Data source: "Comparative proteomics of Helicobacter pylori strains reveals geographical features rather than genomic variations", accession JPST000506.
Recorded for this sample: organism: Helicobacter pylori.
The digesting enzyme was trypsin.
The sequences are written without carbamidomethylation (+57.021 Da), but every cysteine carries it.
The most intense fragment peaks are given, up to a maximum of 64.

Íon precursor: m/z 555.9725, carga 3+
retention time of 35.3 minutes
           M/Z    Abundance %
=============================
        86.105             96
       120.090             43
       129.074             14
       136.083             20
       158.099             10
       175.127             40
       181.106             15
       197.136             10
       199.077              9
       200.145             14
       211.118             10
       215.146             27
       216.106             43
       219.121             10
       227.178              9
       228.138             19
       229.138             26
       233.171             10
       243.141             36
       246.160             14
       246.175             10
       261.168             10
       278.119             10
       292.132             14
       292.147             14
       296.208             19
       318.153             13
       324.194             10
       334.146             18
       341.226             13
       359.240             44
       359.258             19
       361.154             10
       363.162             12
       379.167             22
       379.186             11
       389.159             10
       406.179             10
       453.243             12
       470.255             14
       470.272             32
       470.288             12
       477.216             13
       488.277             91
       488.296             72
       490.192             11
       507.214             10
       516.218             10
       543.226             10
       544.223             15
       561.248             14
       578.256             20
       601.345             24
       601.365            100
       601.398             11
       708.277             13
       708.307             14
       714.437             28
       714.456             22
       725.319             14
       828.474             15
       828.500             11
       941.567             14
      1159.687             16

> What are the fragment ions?
199.077 (b2-NH3), 216.106 (b2), 229.138 (y2-NH3), 246.160 (y2), 341.226 (y3-H2O), 359.240 (y3), 361.154 (b3-H2O), 363.162 (int YQA), 379.167 (b3), 470.255 (int NLLE), 470.272 (y4-H2O), 477.216 (int NYQA), 488.277 (y4), 490.192 (b4-NH3), 507.214 (b4), 561.248 (b5-NH3), 578.256 (b5), 601.365 (y5), 708.307 (b6-NH3), 714.456 (y6), 725.319 (b6), 828.500 (y7), 941.567 (y8), 1159.687 (y10)

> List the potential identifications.
1. TNYQAFLNLLEIAR | 0.99

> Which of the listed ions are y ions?
y2, y3, y4, y5, y6, y7, y8 and y10.

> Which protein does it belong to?
ADP-L-glycero-D-manno-heptose-6-epimerase (AM496_05990, A0ABD4B4N6, Helicobacter pylori), residues 114 to 127 (shared; other genes: 14).

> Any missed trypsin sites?
No missed sites.